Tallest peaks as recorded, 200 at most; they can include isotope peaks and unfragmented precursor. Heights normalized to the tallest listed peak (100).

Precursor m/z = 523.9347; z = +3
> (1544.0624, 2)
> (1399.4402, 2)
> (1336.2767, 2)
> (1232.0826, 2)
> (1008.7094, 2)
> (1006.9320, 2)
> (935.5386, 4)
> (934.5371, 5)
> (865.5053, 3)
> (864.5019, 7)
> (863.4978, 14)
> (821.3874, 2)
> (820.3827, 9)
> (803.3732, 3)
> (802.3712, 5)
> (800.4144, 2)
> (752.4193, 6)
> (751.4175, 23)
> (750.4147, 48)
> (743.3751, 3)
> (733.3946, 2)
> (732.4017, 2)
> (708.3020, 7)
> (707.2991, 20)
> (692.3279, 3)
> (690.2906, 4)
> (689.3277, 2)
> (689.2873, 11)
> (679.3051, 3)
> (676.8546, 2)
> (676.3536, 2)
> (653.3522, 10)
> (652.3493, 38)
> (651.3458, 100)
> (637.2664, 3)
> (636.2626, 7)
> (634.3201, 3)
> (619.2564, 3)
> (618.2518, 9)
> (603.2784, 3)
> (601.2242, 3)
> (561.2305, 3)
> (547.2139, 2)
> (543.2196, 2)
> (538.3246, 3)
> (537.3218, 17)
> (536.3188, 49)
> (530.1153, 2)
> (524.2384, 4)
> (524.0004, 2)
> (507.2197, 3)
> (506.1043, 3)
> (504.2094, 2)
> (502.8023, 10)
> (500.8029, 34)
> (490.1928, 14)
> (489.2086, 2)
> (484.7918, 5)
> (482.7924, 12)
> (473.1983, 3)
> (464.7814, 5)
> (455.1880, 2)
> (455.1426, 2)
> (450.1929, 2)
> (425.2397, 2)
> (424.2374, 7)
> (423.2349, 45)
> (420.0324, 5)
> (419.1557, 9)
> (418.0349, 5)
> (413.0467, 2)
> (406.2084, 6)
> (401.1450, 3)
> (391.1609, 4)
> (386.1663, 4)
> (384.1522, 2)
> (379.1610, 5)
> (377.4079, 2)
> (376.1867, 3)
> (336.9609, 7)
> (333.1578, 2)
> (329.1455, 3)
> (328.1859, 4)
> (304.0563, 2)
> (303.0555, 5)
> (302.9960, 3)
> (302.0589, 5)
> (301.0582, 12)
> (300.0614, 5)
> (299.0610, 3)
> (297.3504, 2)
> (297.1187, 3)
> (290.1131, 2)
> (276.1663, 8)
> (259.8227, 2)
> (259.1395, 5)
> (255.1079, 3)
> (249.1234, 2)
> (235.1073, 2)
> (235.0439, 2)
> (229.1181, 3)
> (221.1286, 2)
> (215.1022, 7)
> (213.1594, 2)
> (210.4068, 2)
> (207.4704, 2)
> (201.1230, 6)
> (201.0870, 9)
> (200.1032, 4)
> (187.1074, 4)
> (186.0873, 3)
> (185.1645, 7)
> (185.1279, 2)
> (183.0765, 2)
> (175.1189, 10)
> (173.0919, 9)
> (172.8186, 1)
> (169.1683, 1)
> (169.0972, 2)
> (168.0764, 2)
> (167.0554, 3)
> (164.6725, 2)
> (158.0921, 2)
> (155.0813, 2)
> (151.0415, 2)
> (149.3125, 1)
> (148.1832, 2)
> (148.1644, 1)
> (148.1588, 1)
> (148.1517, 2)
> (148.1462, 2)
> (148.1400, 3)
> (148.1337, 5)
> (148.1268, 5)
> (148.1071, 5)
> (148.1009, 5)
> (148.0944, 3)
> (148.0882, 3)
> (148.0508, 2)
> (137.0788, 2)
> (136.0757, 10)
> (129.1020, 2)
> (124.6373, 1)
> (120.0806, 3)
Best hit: AEQGSYALVDLFTR
Estimated confidence: 0.99
Elemental formula: C70H108N18O23 | Calculated mass: 1568.7835 Da | Matched intensity: 68% | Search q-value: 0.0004 | Species: Escherichia coli | Residues the ladder does not order: A1-E2
Matched peaks: 175.12 y(1), 276.17 y(2), 423.23 y(3), 536.32 y(4), 651.35 y(5), 750.41 y(6), 863.50 y(7), 934.54 y(8), 201.09 b(2), 329.15 b(3), 386.17 b(4), 473.20 b(5), 636.26 b(6), 707.30 b(7), 820.38 b(8), 158.09 y(1)-NH3, 259.14 y(2)-NH3, 406.21 y(3)-NH3, 634.32 y(5)-NH3, 732.40 y(6)-H2O, 733.39 y(6)-NH3, 676.35 y(12)-H2O++, 183.08 b(2)-H2O, 455.19 b(5)-H2O, 618.25 b(6)-H2O, 689.29 b(7)-H2O, 802.37 b(8)-H2O, 173.09 a(2), 679.31 a(7), 185.13 internal AL, 185.16 internal LV-CO, 186.09 internal QG, 187.11 internal VD-CO, 201.12 internal DL-CO, 213.16 internal LV, 215.10 internal VD, 221.13 internal FT-CO, 229.12 internal DL, 235.11 internal YA, 249.12 internal FT, 328.19 internal LVD, 376.19 internal DLF, 379.16 internal GSYA, 120.08 F immonium, 136.08 Y immonium, 137.08 Y immonium M+1, 424.24 y(3) M+1, 425.24 y(3) M+2, 537.32 y(4) M+1, 538.32 y(4) M+2, 619.26 b(6)-H2O M+1, 637.27 b(6) M+1, 652.35 y(5) M+1, 653.35 y(5) M+2, 676.85 y(12)-H2O++ M+1, 690.29 b(7)-H2O M+1, 708.30 b(7) M+1, 751.42 y(6) M+1, 752.42 y(6) M+2, 803.37 b(8)-H2O M+1, 821.39 b(8) M+1, 864.50 y(7) M+1, 865.51 y(7) M+2, 935.54 y(8) M+1

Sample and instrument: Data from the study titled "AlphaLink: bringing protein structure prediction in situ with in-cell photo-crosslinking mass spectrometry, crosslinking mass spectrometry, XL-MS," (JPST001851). Organism: Escherichia coli. Conditions of this sample: run type: fraction series; strain: K12; material: cells; treatment: photo-leucine labelling and in-cell UV crosslinking; dose: 0.75 mM photo-leucine; time: 22 h growth; medium: M9 minimal medium with 0.2% glucose; extract: membrane fraction, crosslinked peptides enriched by SCX and SEC; fraction: SCX20_SEC10. The protease used was trypsin. The peptides were measured on Orbitrap Fusion Lumos.